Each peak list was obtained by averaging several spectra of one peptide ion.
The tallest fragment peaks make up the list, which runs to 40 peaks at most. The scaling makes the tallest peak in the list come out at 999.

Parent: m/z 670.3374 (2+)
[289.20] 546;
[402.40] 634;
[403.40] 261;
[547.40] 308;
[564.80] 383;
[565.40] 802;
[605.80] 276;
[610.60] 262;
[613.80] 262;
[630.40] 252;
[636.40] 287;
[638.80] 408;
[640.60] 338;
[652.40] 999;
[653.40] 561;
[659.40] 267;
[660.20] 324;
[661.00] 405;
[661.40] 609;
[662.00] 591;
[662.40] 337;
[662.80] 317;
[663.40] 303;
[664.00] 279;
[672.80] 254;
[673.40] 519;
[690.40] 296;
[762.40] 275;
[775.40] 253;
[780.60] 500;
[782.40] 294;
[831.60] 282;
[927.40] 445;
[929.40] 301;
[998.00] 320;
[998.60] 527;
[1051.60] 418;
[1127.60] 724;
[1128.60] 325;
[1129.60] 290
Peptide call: IVEAM[Oxidation]QSYINR, almost certain
PTMs: oxidation on M5 | Elemental formula: C57H94N16O19S | Residues whose order the peaks leave open: N10-R11
Labelled peaks: 289.20 -> y2, 402.40 -> y3, 565.40 -> y4, 652.40 -> y5, 780.60 -> y6, 927.40 -> y7, 998.60 -> y8, 1127.60 -> y9, 613.80 -> y10^2, 775.40 -> b7, 1051.60 -> b9, 547.40 -> y4-18, 762.40 -> y6-18, 661.40 -> prec-18^2, 653.40 -> y5 isotope, 1128.60 -> y9 isotope

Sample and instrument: Sample species: Danio rerio. Acquired with CID fragmentation. The fragment scans are low resolution (about ±0.5 m/z).